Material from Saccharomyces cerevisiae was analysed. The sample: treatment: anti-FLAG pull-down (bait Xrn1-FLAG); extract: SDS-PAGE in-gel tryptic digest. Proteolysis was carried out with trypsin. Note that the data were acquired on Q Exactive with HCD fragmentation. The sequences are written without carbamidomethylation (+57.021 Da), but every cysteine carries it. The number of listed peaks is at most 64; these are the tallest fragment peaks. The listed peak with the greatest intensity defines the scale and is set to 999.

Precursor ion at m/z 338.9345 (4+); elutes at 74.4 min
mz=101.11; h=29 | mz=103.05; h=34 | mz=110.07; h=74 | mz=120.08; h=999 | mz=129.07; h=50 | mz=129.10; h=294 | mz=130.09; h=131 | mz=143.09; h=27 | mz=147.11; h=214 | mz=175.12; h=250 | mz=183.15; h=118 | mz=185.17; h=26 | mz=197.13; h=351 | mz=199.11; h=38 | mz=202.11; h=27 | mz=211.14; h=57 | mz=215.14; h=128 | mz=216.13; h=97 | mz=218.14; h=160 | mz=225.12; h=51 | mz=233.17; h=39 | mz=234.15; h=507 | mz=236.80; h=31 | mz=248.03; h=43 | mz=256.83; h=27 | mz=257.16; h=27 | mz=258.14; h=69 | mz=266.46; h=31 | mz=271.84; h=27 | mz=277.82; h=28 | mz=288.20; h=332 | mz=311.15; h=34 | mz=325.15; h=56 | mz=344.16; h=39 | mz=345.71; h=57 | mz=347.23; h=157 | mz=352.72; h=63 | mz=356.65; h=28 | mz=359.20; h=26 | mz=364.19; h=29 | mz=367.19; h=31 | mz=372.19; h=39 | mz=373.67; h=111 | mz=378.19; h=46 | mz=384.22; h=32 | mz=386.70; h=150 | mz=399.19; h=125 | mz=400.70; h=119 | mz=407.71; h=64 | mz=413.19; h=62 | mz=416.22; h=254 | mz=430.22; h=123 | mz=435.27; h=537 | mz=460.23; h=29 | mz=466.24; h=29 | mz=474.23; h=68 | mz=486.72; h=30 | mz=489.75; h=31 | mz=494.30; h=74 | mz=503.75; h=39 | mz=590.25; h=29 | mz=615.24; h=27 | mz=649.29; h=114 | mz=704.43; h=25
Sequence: NM[+15.9949]HLHPLFLSK
Confidence: 98%
Runners-up: none in contention
Mods: oxidation on M2
Calculated mass: 1351.7071 Da
Mass error: +1.3 ppm
Protein match: 5'-3' exoribonuclease 1 (XRN1, P22147)
Location: 990-1000
Measured neutral mass: 1351.709 Da
Order taken from the database: N1-H5
Peak identities: 120.08: Imm-F, 234.15: y2, 129.10: y1-H2O, 147.11: y1, 347.23: y3, 130.09: y1-NH3, 430.22: b7^2+, 649.29: b5, 373.67: b6^2+, 216.13: y2-H2O, 110.07: Imm-H, 494.30: y4, 352.72: y6^2+, 325.15: b5^2+, 503.75: b8^2+, 101.11: Imm-K, 704.43: y6